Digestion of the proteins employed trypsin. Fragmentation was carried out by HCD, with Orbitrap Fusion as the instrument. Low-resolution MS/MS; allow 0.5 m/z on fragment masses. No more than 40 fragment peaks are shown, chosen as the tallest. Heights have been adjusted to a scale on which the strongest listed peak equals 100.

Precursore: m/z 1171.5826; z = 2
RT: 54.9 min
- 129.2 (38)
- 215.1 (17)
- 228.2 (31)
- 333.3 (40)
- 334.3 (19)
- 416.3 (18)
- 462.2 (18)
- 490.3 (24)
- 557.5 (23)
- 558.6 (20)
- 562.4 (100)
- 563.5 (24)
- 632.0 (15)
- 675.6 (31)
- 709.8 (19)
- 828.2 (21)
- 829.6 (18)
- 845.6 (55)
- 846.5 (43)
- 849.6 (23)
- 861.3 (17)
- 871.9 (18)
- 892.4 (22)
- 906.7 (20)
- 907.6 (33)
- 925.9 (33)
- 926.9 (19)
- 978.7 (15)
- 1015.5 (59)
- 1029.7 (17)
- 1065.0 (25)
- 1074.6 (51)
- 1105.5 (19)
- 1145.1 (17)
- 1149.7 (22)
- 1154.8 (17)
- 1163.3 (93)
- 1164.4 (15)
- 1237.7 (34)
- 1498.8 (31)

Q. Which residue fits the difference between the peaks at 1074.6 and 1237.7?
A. A residue mass of 163.1, that of tyrosine (Y), matches the observed gap of 163.1.

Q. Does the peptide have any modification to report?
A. No, none.

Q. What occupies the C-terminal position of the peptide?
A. Lysine (K).

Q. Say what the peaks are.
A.
333.3 → y(3) +GEK
562.4 → y(5) +TQ
675.6 → y(6) +I
845.6 → y(8) +GL
1074.6 → y(10) +ND
1237.7 → y(11) +Y
1015.5 → y(17)++
1065.0 → y(18)++ +V
215.1 → b(2) +TL
557.5 → b(5) +VKD
849.6 → b(7) +YE
1105.5 → b(9) +QQ
129.2 → y(1)-H2O
563.5 → y(5) 13C

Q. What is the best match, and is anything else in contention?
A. TLVKDYEQQYNDGLITQGEK, probability 99%